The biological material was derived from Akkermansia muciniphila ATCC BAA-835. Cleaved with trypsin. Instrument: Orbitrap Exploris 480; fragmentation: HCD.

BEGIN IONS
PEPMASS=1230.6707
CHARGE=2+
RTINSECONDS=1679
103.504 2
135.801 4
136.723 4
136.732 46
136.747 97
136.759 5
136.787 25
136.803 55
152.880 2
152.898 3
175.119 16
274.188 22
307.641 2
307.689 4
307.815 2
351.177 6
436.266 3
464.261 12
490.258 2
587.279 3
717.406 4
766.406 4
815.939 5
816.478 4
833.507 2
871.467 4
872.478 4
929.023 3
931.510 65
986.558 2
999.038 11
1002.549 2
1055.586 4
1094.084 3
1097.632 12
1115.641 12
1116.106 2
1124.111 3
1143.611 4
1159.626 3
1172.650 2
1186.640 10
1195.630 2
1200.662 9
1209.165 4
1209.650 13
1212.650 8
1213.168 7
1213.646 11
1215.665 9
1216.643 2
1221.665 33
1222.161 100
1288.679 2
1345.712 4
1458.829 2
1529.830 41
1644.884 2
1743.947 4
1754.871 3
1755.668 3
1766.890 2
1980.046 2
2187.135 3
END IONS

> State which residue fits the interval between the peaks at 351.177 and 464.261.
Observed 113.084, residue mass 113.084, matched to leucine or isoleucine (L/I).

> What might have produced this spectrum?
#1 AAAHLPRVDAIGGSSAGVIINSEVR | 0.99

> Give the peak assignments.
prec-NH3++ 1222.161; b9+ 931.510; y16+ 1529.830; prec-H2O++ 1221.665; y2+ 274.188; y1+ 175.119; b5+ 464.261; b11+ 1115.641; b11-H2O+ 1097.632; y20++ 999.038; y12-H2O+ 1213.646; y24-NH3++ 1186.640; b13-NH3+ 1212.650; b4+ 351.177; b18++ 815.939; b19++ 872.478; b7+ 717.406; b19+ 1743.947; y21++ 1055.586; b24++ 1143.611; b17++ 766.406; b8+ 816.478; y14+ 1345.712; b23+ 2187.135; y22++ 1124.111; y5-NH3+ 587.279; b23++ 1094.084; a5+ 436.266; y23++ 1159.626; b20++ 929.023; y20-NH3+ 1980.046; y13+ 1288.679; b12+ 1172.650; y9+ 986.558; y17+ 1644.884; y4+ 490.258; b10+ 1002.549

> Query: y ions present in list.
y1, y2, y4, y9, y13, y14, y16, y17, y20, y21, y22 and y23.

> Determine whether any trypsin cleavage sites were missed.
Uncut after R7; total 1.

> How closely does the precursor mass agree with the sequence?
From the calculated m/z, 1230.6695, an error of +1.0 ppm follows.

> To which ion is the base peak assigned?
The peak at m/z 1222.161 belongs to prec-NH3++, i.e. the whole peptide after loss of ammonia.